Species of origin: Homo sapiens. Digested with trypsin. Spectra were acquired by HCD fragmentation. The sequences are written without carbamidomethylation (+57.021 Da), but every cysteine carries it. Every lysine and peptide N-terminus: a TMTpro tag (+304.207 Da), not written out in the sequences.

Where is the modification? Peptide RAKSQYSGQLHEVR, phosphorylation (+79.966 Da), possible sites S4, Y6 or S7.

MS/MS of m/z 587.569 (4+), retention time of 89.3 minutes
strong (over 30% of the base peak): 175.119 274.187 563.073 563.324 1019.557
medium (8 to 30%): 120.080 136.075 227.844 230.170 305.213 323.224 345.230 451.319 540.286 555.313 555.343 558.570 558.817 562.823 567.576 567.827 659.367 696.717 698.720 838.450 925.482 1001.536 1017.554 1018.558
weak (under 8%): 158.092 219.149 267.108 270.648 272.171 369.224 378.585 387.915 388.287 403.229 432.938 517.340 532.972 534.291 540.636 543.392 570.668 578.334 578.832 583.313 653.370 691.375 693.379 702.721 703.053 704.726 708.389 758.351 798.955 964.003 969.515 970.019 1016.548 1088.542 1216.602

The modification is assigned to S4: RAKS[Phospho]QYSGQLHEVR. Take y9 at 1088.542 and y10 at 1216.602: this evidence fits S4 and not Y6. Compatible with y8 at 925.482, y9 at 1088.542 and y10 at 1216.602: S4. Not compatible: S7.

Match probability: 99%
Peak assignments: immonium Y = 136.075, y1-NH3 = 158.092, y1 = 175.119, y4++ = 270.648, y2 = 274.187, whole tag = 305.213, y3 = 403.229, b4-H3PO4++ = 517.340, y4 = 540.286, parent-H3PO4++++ = 563.073, parent-H3PO4++++ iso1 = 563.324, parent-NH3++++ = 583.313, y5 = 653.370, b9-H3PO4++ = 798.955, y7 = 838.450, y8 = 925.482, b11-H2O++ = 964.003, y9 = 1088.542, y10 = 1216.602